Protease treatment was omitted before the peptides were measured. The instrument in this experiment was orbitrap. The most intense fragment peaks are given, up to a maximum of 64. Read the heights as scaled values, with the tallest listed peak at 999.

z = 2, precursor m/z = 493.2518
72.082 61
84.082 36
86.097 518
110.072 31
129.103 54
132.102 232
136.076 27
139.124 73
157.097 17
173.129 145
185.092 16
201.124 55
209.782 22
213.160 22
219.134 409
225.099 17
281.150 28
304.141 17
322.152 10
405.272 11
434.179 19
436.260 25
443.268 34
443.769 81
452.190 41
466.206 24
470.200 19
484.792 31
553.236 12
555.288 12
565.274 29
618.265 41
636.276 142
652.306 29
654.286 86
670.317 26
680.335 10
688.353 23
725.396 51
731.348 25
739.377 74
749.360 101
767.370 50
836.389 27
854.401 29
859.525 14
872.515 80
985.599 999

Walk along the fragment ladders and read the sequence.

A neutral mass of 984.489 Da follows from the precursor at m/z 493.2518 with charge 2+.

b ladder, starting at 1.007 for a proton, read from the N-terminus:
b2 185.092: +184.085 = a gap that could be P + S
b3 322.152: +137.060 = H
b5 466.206: +144.054 = a gap that could be G + S
b6 553.236: +87.030 = S
b7 654.286: +101.050 = T
b8 767.370: +113.084 = L/I
b9 854.401: +87.031 = S
Whole peptide (MH+, less water) minus the last b ion: 113.08 = L/I

From these steps alone: [gap 184.085]H[gap 144.054]STLSL. Leu and Ile weigh the same, so both are written L.

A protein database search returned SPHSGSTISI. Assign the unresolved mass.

184.085 Da is SP, whose residues add up to 184.085.
144.054 Da is SG, whose residues add up to 144.053.
Its calculated mass is 984.488 Da, and the precursor gives 984.489.

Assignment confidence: firm, 99%
Peak labels:
86.097: imm. L/I
110.072: imm. H
132.102: y1
157.097: a2
185.092: b2
201.124: y2-H2O
219.134: y2
225.099: internal HS
304.141: b3-H2O
322.152: b3
466.206: b5
553.236: b6
636.276: b7-H2O
654.286: b7
739.377: a8
749.360: b8-H2O
767.370: b8
836.389: b9-H2O
854.401: b9